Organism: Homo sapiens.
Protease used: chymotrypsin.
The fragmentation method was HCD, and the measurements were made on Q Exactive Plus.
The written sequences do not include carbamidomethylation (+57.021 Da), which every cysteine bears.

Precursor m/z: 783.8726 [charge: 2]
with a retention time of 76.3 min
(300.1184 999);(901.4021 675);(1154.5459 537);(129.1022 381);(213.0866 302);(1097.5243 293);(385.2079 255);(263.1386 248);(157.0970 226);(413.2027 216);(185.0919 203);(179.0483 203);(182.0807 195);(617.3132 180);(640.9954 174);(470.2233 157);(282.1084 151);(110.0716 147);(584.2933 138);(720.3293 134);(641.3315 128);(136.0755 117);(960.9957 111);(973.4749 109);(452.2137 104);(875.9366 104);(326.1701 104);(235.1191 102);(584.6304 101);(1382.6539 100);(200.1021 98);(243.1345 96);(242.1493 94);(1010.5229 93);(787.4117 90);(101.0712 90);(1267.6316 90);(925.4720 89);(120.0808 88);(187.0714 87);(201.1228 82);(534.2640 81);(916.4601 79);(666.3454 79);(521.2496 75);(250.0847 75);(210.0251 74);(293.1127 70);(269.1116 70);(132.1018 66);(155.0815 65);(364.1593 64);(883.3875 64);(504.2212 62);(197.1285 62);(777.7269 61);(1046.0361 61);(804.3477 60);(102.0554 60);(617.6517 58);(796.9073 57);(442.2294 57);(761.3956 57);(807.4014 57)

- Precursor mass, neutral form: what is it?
  With 1.00728 as the proton mass, (m/z − 1.00728) × 2 = 1565.731 Da.

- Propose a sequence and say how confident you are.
  SPDLGPVPHEGLGEY, 99%

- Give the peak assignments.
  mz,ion
300.1184,b3+
901.4021,y8+
1154.5459,y11+
213.0866,int PD
1097.5243,y10+
385.2079,a4+
157.0970,a2+
413.2027,b4+
185.0919,b2+
182.0807,y1+
470.2233,b5+
282.1084,b3-H2O+
110.0716,immonium H
136.0755,immonium Y
452.2137,b5-H2O+
326.1701,int PDL
235.1191,int PH
1382.6539,y13+
1267.6316,y12+
187.0714,int EG
534.2640,int PHEGL
666.3454,b7+
293.1127,y2-H2O+
155.0815,int GP
364.1593,int PHE
883.3875,y8-H2O+
197.1285,int PV
804.3477,y7+
102.0554,immonium E
442.2294,a5+

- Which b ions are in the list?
  b2, b3, b4, b5 and b7.